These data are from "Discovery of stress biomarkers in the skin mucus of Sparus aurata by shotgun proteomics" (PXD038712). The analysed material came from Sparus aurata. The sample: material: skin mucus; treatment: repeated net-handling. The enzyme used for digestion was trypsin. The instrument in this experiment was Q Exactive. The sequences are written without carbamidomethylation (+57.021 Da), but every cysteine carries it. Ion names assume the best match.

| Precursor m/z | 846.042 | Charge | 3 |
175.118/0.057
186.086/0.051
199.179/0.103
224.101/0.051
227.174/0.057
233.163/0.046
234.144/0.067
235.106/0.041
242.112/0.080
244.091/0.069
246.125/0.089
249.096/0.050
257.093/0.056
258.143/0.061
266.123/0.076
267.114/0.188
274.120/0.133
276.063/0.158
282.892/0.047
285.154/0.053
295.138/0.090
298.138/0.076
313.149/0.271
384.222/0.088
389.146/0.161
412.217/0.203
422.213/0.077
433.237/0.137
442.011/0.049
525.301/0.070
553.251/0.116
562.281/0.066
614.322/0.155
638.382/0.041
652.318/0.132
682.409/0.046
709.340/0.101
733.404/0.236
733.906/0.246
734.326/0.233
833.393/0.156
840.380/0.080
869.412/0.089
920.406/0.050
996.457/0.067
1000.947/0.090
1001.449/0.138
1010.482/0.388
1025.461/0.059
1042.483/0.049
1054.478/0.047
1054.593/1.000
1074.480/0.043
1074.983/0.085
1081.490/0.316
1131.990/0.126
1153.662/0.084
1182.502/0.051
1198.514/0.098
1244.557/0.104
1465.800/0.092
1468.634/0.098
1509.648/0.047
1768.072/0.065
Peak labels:
* 433.237 = y4
* 869.412 = y7
* 1081.490 = y9
* 1244.557 = y10
* 1468.634 = y12
* 1000.947 = y18(2+)
* 1074.480 = y19(2+)
* 1131.990 = y20(2+)
* 274.120 = b2
* 389.146 = b3
* 258.143 = y2-17
* 920.406 = y16-17(2+)
* 246.125 = a2
* 1001.449 = y18(2+)+i
* 1074.983 = y19(2+)+i
Best hit: LCDFGSSTTVSHYPDYSWSAQK
ID confidence: 90%
Explained intensity: 23%
Bonds covered: 8 of 21
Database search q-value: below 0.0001
Protein: Cyclin-G-associated kinase (GAK, A0A671WF67)
Position in protein: 188-209
Organism: Sparus aurata
Precursor neutral mass: 2535.104 Da